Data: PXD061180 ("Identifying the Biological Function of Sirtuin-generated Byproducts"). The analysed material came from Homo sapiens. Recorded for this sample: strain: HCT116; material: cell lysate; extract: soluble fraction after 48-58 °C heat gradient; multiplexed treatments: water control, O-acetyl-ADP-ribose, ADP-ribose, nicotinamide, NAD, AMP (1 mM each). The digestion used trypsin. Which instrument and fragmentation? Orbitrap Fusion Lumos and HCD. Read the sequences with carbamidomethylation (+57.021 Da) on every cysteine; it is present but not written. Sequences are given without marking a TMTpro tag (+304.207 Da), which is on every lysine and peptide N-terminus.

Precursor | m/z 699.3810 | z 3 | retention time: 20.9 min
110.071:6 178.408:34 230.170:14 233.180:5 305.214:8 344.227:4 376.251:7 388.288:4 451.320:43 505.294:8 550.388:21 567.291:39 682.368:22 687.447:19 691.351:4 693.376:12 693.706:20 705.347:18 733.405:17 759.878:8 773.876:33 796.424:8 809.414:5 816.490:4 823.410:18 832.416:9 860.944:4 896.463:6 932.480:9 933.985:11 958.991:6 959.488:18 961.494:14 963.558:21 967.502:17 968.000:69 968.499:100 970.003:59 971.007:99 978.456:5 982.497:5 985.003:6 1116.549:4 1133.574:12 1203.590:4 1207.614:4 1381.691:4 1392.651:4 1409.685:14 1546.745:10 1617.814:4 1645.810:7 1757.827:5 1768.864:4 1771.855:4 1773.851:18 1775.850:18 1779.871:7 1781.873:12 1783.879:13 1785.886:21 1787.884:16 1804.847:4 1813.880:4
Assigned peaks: [(451.320, "y1 +K"), (550.388, "y2 +V"), (687.447, "y3 +H"), (344.227, "y3++"), (816.490, "y4 +E"), (963.558, "y5 +F"), (682.368, "y8++ +RED"), (796.424, "y10++ +LD"), (860.944, "y11++ +E"), (376.251, "b1 +A"), (505.294, "b2 +E"), (733.405, "b4 +LD"), (1133.574, "b7 +RED"), (567.291, "b7++"), (1409.685, "b9 +FE"), (705.347, "b9++"), (1546.745, "b10 +H"), (773.876, "b10++"), (1645.810, "b11 +V"), (823.410, "b11++"), (1116.549, "b7-NH3"), (1392.651, "b9-NH3"), (1381.691, "a9"), (1617.814, "a11"), (693.376, "precursor-H2O+++"), (693.706, "precursor-NH3+++"), (110.071, "H immonium"), (305.214, "tag ion")]
Match: AELDREDFEHVK, 0.99
Mods: only the fixed ones
Elemental formula: C80[13C]14H148N20[15N]4O29
Mass error: +0.8 ppm
Matched intensity: 38%
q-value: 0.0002
Organism: Homo sapiens
Precursor neutral mass: 2095.121 Da
Residues the ladder does not order: L3-D4, R5-D7